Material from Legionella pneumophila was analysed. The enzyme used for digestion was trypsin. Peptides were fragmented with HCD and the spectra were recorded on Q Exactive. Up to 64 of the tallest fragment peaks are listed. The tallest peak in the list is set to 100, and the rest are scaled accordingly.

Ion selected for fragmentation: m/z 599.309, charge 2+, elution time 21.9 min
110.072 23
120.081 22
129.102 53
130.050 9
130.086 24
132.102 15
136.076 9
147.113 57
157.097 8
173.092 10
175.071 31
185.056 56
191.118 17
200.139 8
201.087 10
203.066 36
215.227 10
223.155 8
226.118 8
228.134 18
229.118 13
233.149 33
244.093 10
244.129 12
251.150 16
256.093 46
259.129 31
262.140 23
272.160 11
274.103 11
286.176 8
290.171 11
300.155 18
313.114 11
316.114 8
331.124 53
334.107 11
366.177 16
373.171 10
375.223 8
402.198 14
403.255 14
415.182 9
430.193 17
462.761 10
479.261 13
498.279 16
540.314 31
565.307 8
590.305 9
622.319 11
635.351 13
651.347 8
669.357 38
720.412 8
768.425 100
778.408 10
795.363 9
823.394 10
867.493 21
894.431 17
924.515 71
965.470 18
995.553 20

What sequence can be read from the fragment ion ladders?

Given a precursor m/z of 599.309 and a charge of 2+, the neutral mass equals 1196.603 Da.

y-ion ladder, read starting at the C-terminus, from H2O plus a proton (19.018):
y1 147.113: +128.095 = K
y2 290.171: +143.058 = E(+14.02)
y3 403.255: +113.084 = L/I
y4 540.314: +137.059 = H
y5 669.357: +129.043 = E
y6 768.425: +99.068 = V
y7 867.493: +99.068 = V
y8 924.515: +57.022 = G
y9 995.553: +71.038 = A
From the final y ion to the full peptide (MH+): 202.06 = tentatively A + M, or D + S, order unknown

b series from the N-terminal end, starting value H+ (1.007):
b2 203.066: +202.059 = tentatively A + M, or D + S, order unknown
b3 274.103: +71.037 = A
b4 331.124: +57.021 = G
b5 430.193: +99.069 = V
b ion 795.363: +365.170 = unidentified residues
Last b -> MH+ - H2O (whole peptide): 384.24 = unidentified residues

Sequence with mass gaps: [202.059 Da]AGVVEHLE[Methyl]K. Any L could be I.

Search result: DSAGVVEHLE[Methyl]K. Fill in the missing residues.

- DS: calculated 202.059, observed 202.059
Peptide mass: 1196.604 Da (calculated).

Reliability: 0.90
Peak assignments:
- 147.113: y1
- 290.171: y2
- 403.255: y3
- 540.314: y4
- 669.357: y5
- 768.425: y6
- 867.493: y7
- 924.515: y8
- 462.761: y8++
- 995.553: y9
- 498.279: y9++
- 203.066: b2
- 274.103: b3
- 331.124: b4
- 430.193: b5
- 795.363: b8
- 129.102: y1-H2O
- 130.086: y1-NH3
- 272.160: y2-H2O
- 651.347: y5-H2O
- 185.056: b2-H2O
- 256.093: b3-H2O
- 313.114: b4-H2O
- 175.071: a2
- 402.198: a5
- 590.305: parent-H2O++
- 157.097: int. GV
- 223.155: int. HL-CO
- 228.134: int. AGV
- 229.118: int. VE
- 251.150: int. HL
- 366.177: int. VEH
- 479.261: int. VEHL
- 110.072: imm. H